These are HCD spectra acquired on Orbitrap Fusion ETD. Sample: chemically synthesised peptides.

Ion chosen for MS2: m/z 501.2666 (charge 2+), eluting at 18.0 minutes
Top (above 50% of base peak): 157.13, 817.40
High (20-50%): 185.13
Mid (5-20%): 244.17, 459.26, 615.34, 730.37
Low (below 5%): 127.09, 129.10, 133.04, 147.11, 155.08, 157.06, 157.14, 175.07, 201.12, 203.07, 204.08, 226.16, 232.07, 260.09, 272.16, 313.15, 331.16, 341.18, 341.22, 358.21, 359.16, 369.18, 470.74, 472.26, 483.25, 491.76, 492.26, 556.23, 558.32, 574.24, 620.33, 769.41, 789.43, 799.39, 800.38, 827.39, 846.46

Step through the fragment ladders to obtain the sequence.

The precursor has m/z 501.2666 and charge 2+, which gives a neutral mass of 1000.519 Da.

y series (read from the C-terminus; start 19.018, water plus a proton):
y1 147.11: +128.09 = K
y2 244.17: +97.06 = P
y3 358.21: +114.04 = N
y4 459.26: +101.05 = T
y5 558.32: +99.06 = V
y6 615.34: +57.02 = G
y7 730.37: +115.03 = D
y8 817.40: +87.03 = S
Last y ion to whole peptide (MH+): 184.13 = possibly A + L/I

b ladder as read from the N-terminus, with a proton (1.007) as the base:
b2 185.13: +184.12 = possibly A + L/I
b3 272.16: +87.03 = S

Partial sequence: (184.12 Da)SDGVTNPK.

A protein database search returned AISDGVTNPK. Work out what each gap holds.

Gap 184.12 -> AI (184.121)
Total: 1000.519 Da calculated, 1000.519 Da from the precursor.

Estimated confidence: 0.99
Interpreted peaks:
  129.10 y1-H2O
  147.11 y1
  157.13 a2
  175.07 internal-SD-CO
  185.13 b2
  201.12 internal-IS
  203.07 internal-SD
  226.16 y2-H2O
  244.17 y2
  260.09 internal-SDG
  272.16 b3
  313.15 internal-TNP
  341.18 y3-NH3
  358.21 y3
  359.16 internal-SDGV
  369.18 b4-H2O
  459.26 y4
  492.26 precursor-H2O++
  558.32 y5
  615.34 y6
  730.37 y7
  799.39 y8-H2O
  800.38 y8-NH3
  817.40 y8